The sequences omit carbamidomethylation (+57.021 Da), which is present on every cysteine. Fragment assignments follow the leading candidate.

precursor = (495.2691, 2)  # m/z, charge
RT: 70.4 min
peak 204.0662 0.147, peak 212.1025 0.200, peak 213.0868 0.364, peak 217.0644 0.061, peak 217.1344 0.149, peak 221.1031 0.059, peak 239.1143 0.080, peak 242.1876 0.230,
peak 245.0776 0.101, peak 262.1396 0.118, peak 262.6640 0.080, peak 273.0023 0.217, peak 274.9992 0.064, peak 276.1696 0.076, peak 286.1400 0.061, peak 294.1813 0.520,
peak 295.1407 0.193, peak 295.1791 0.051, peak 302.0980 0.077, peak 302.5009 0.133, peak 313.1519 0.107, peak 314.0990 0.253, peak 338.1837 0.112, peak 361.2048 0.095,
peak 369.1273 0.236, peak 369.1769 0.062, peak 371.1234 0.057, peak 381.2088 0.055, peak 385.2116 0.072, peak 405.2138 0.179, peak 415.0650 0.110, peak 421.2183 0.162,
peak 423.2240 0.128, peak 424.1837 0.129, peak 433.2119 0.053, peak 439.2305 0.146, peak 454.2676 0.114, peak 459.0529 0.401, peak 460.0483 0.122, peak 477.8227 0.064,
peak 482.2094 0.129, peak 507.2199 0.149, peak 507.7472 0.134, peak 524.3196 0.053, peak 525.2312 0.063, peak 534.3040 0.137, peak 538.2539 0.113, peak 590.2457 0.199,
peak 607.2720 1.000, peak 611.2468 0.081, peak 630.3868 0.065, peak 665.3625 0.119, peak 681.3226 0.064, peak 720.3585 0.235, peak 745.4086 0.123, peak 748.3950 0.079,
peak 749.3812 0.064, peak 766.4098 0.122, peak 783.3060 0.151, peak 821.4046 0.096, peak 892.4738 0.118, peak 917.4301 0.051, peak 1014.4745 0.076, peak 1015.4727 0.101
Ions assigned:
262.1396  y2 +DK
361.2048  y3 +V
630.3868  y6 +AVV
745.4086  y7 +D
892.4738  y8 +F
217.1344  a2
Proposed peptides:
#1 PFDAVVVDK: likely, 80%

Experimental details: Species: Homo sapiens. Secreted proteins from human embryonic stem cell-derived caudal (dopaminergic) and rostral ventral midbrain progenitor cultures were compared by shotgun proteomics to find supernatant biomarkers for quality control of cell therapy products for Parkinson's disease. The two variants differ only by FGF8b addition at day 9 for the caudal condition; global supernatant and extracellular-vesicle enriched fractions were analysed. Recorded for this sample: method: label-free LC-MS/MS, Q Exactive HF-X. Proteins were cut into peptides with trypsin. Fragmented by HCD.